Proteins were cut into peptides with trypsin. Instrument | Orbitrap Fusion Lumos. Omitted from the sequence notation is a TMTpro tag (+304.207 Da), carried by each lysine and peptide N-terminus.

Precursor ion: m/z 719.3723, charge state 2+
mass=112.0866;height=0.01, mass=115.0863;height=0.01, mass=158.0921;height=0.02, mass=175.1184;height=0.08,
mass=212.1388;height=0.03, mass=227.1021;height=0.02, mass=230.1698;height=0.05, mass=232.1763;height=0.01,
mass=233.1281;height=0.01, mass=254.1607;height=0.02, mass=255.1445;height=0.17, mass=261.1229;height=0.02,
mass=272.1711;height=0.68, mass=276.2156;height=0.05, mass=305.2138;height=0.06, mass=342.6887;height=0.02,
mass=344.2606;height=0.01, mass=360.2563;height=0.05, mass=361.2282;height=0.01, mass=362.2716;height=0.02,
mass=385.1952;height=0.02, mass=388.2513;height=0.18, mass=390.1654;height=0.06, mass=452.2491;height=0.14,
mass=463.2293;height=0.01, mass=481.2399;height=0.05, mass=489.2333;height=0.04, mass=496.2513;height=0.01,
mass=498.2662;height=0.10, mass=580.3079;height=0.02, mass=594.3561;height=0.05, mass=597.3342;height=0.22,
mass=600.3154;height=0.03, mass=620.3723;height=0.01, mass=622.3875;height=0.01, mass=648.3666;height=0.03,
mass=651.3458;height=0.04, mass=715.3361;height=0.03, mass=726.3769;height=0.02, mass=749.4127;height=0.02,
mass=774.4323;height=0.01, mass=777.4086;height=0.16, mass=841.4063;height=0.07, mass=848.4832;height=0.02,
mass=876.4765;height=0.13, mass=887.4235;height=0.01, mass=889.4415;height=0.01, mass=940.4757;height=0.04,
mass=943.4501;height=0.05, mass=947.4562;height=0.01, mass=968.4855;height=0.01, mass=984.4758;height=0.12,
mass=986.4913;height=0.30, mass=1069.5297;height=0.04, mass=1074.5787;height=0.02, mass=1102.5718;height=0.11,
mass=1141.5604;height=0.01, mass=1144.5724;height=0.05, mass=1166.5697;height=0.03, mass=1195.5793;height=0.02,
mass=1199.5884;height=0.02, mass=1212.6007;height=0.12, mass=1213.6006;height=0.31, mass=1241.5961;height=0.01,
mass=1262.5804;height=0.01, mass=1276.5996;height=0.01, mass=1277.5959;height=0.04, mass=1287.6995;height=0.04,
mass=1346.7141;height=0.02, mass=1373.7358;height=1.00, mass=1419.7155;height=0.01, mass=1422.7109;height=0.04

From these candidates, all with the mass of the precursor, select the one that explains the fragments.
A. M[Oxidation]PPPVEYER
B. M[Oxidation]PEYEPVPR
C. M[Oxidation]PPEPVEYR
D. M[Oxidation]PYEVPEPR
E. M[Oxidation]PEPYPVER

(D)
b and y ions with a match: 4 for A, 8 for B, 4 for C, 11 for D and 4 for E.

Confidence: firm
Annotation:
112.0866  Imm-R-NH3
158.0921  y1-NH3
175.1184  y1
254.1607  y2-H2O
255.1445  y2-NH3
272.1711  y2
305.2138  tag ion
390.1654  PYE internal
452.2491  b1
481.2399  y4-NH3
489.2333  PYEV internal
498.2662  y4
580.3079  y5-NH3
597.3342  y5
648.3666  b3-CH4SO
726.3769  y6
777.4086  b4-CH4SO
841.4063  b4
876.4765  b5-CH4SO
889.4415  y7
940.4757  b5
968.4855  y8-H2O
986.4913  y8
1102.5718  b7-CH4SO
1166.5697  b7